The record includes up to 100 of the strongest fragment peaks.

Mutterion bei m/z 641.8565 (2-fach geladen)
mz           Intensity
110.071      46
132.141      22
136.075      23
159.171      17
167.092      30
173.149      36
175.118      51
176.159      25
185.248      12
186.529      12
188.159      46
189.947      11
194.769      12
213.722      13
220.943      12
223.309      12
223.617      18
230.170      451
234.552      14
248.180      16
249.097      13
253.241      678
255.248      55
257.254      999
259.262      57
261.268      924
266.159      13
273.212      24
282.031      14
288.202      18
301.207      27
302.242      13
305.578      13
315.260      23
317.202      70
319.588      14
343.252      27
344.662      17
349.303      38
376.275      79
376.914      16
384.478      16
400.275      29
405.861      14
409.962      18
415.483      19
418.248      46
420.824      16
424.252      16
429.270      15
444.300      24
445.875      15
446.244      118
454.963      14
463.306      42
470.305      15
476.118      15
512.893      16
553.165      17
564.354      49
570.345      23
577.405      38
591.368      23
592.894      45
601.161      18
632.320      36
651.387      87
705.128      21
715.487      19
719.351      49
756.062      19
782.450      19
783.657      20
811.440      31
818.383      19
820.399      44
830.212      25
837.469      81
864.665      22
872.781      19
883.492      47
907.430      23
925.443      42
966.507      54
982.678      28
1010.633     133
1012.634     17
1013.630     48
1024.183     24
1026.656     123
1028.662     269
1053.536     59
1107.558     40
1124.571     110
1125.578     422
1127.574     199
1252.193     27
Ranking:
1) (tmt)-SEWSTSK(tmt) - fairly high
Modified residues: a TMT 6/10/11-plex tag on the N-terminus and a TMT 6/10/11-plex tag on K7
Chemical formula: C51[13C]8H93N11[15N]2O18
Calculated mass: 1281.6971 Da
Cleavages seen: 6 of 6
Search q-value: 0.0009
Observed mass: 1281.698 Da
Order not shown by the fragments: none
Ion assignments:
tag ion	230.170
b1	317.202
y1	376.275
a2	418.248
b2	446.244
y2	463.306
y3	564.354
b3	632.320
y4	651.387
b4	719.351
b5	820.399
y5	837.469
b6	907.430
y6	966.507

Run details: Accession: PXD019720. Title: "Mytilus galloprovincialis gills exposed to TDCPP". The sample was taken from Mytilus galloprovincialis. Digestion protease: trypsin. Measured on LTQ Orbitrap Elite.